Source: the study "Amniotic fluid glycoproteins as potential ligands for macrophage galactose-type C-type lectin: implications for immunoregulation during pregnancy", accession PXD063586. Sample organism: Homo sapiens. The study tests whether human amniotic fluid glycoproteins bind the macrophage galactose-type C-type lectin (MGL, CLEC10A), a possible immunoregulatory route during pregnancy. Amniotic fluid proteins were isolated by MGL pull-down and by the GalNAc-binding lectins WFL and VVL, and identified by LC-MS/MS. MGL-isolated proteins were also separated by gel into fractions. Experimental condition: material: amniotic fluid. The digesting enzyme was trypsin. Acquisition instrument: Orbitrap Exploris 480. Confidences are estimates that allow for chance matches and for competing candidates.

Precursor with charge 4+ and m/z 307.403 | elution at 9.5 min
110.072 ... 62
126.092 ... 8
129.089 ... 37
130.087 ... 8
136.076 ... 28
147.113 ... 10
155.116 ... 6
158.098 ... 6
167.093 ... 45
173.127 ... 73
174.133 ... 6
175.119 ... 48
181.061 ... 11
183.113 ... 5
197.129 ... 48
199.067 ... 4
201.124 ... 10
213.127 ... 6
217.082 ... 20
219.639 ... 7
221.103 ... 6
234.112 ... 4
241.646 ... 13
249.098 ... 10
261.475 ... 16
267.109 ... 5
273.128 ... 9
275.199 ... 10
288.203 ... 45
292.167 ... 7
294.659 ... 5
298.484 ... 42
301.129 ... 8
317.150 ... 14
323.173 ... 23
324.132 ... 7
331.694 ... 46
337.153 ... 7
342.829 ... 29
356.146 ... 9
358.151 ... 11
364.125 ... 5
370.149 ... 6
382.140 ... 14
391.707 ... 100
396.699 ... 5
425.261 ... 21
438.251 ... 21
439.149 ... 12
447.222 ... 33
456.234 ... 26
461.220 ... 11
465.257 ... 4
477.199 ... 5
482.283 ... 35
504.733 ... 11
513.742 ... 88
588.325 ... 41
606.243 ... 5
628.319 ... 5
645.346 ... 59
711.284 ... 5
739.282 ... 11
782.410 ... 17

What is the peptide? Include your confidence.
1. SLDEHYH[Carbamidomethyl]IR (confidence 90%)

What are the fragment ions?
imm. H = 110.072; imm. Y = 136.076; a2 = 173.127; y1 = 175.119; b2-H2O = 183.113; b2 = 201.124; y3 2+ = 241.646; int. EH-H2O = 249.098; y5 3+ = 261.475; int. EH = 267.109; y2 = 288.203; int. HY = 301.129; y7 3+ = 342.829; int. YH[Carbamidomethyl] = 358.151; y5 2+ = 391.707; y6-H2O 2+ = 447.222; y3-NH3 = 465.257; y3 = 482.283; y7-H2O 2+ = 504.733; y7 2+ = 513.742; y4-NH3 = 628.319; y4 = 645.346; y5 = 782.410